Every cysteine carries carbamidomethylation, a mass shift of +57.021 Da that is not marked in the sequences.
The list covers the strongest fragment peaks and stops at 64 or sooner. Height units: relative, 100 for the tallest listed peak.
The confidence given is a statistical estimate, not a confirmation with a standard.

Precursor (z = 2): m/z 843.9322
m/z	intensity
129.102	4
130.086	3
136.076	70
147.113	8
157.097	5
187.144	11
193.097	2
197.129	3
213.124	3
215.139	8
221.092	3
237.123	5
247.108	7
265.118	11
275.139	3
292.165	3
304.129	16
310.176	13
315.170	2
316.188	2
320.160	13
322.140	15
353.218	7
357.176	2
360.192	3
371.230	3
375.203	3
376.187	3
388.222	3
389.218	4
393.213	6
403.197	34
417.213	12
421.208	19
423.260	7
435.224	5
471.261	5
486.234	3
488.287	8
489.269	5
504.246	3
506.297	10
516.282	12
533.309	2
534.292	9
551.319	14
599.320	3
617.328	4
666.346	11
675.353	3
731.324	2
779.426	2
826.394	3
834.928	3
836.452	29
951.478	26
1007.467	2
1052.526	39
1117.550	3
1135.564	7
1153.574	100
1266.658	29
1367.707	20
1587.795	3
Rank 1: VGYTITTDGLDQLYK
Assignment confidence: confident, 99%
Protein: Dihydrolipoamide acetyltransferase component of pyruvate dehydrogenase complex (odhB, P74510); Location: 238-252
Ions assigned:
129.102	4	a2
130.086	3	y1-NH3
136.076	70	imm. Y
147.113	8	y1
157.097	5	b2
187.144	11	internal TI-CO
193.097	2	internal GY-CO
197.129	3	internal TI-H2O
213.124	3	?
215.139	8	internal TI
221.092	3	internal GY
237.123	5	internal YT-CO
247.108	7	internal YT-H2O
265.118	11	internal YT
275.139	3	?
292.165	3	a3
304.129	16	internal GYT-H2O
310.176	13	y2
315.170	2	?
316.188	2	internal TIT
320.160	13	b3
322.140	15	internal GYT
353.218	7	?
357.176	2	internal LDQ
360.192	3	?
371.230	3	?
375.203	3	?
376.187	3	?
388.222	3	?
389.218	4	?
393.213	6	a4
403.197	34	b4-H2O
417.213	12	?
421.208	19	b4
423.260	7	y3
435.224	5	internal GYTI
471.261	5	?
486.234	3	?
488.287	8	?
489.269	5	?
504.246	3	?
506.297	10	a5
516.282	12	b5-H2O
533.309	2	y4-H2O
534.292	9	b5
551.319	14	y4
599.320	3	?
617.328	4	b6-H2O
666.346	11	y5
675.353	3	y12-H2O(2+)
731.324	2	?
779.426	2	y6
826.394	3	?
834.928	3	prec-H2O(2+)
836.452	29	y7
951.478	26	y8
1007.467	2	?
1052.526	39	y9
1117.550	3	?
1135.564	7	y10-H2O
1153.574	100	y10
1266.658	29	y11
1367.707	20	y12
1587.795	3	y14

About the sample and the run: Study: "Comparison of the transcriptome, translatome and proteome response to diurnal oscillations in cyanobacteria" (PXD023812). The sample analysed here came from Synechocystis sp. PCC 6803 substr. GT-I. Recorded for this sample: strain: PCC 6803 substrain GT-I; material: cells; medium: BG-11; setting: turbidostat photobioreactor, artificial day-night light regime, 7% CO2. Protease: trypsin. Fragmentation was carried out by HCD, with Q Exactive HF as the instrument.